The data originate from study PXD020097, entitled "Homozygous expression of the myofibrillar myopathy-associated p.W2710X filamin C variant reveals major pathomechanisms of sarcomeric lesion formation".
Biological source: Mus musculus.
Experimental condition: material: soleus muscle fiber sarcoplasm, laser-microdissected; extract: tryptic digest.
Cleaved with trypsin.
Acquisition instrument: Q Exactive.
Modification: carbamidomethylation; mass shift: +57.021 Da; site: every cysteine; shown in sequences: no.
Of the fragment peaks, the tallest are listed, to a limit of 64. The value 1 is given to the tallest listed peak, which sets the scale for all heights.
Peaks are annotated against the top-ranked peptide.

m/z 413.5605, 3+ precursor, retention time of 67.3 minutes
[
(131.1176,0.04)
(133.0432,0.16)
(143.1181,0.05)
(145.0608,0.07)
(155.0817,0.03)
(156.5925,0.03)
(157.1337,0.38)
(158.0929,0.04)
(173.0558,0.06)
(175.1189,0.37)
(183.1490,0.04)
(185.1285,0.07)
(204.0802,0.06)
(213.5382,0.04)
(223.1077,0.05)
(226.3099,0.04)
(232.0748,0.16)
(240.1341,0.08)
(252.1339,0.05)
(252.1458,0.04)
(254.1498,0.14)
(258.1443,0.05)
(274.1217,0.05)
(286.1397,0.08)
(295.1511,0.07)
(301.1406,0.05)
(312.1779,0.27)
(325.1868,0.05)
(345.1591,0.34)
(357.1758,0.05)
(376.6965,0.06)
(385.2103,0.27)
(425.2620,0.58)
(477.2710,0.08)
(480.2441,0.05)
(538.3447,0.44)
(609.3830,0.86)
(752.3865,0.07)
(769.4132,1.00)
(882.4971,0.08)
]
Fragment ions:
769.4132,y6
609.3830,y5
425.2620,y3
538.3447,y4
157.1337,internal LA-CO
175.1189,y1
345.1591,internal ALC
312.1779,y2
385.2103,y6²⁺
232.0748,internal CA
133.0432,Imm-C(cam)
882.4971,y7
286.1397,b3
477.2710,y8²⁺
295.1511,y2-NH3
145.0608,a2
185.1285,internal LA
752.3865,y6-NH3
204.0802,internal CA-CO
173.0558,b2
376.6965,y6-NH3²⁺
258.1443,a3
357.1758,b4
274.1217,internal LC
158.0929,y1-NH3
156.5925,y2²⁺
Best match: DGLALCALIHR
Conf.: very high, 99%
Modified residues: only the fixed ones; Error: -0.4 ppm; Observed mass: 1237.660 Da